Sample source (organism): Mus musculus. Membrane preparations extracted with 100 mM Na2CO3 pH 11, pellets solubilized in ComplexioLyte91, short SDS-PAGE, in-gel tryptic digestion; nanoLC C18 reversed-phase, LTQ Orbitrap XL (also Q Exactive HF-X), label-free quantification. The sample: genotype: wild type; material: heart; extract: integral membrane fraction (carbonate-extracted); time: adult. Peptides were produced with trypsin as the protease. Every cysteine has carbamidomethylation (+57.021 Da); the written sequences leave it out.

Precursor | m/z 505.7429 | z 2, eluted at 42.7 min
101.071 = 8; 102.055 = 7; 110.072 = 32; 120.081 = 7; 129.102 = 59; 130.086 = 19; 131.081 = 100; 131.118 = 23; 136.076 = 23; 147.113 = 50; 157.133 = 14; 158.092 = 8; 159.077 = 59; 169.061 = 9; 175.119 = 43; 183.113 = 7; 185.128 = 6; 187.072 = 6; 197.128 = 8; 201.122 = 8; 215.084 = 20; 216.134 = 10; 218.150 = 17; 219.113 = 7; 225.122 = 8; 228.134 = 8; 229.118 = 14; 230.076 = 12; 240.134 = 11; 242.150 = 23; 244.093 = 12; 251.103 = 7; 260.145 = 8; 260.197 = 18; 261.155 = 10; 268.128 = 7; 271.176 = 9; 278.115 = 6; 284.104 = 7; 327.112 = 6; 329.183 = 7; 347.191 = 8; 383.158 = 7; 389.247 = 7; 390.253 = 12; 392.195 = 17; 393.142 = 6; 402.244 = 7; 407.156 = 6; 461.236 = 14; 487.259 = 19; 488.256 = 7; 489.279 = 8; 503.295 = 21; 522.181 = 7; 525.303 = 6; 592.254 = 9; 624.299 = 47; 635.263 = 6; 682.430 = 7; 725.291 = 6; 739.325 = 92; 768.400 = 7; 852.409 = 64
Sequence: SALDYNEAK
Match confidence: 0.99
Not ruled out: nothing close
Intensity explained: 58%
Observed mass: 1009.471 Da
Peptide ends: one end was not made by the enzyme
Identified fragments: 102.055 (imm. E), 129.102 (y1-H2O), 130.086 (y1-NH3), 131.081 (a2), 136.076 (imm. Y), 147.113 (y1), 157.133 (internal-AL-CO), 159.077 (b2), 185.128 (internal-AL), 201.122 (y2-NH3), 218.150 (y2), 229.118 (internal-LD), 244.093 (internal-NE), 278.115 (internal-YN), 329.183 (y3-H2O), 347.191 (y3), 393.142 (internal-DYN), 407.156 (internal-YNE), 461.236 (y4), 522.181 (internal-DYNE), 624.299 (y5), 739.325 (y6), 852.409 (y7)